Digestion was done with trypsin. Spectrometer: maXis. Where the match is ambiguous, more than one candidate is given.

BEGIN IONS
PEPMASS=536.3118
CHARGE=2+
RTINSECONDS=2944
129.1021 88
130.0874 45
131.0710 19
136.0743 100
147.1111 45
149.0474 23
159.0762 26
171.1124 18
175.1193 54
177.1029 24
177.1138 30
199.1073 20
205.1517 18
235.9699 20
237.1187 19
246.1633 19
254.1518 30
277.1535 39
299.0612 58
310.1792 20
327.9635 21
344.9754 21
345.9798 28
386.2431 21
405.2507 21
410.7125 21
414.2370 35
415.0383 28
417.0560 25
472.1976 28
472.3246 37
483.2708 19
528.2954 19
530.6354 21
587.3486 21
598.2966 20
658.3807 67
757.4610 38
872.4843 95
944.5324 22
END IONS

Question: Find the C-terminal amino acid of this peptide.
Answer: R (arginine).

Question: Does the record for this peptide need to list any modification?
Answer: Modifications to report: none.

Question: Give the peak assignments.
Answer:
- 175.1193: y(1)
- 386.2431: a(4)
- 414.2370: b(4)
- 472.3246: y(4)
- 587.3486: y(5)
- 658.3807: y(6)
- 757.4610: y(7)
- 872.4843: y(8)

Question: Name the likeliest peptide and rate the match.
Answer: KADVADLLAR
Chance of being right: 0.99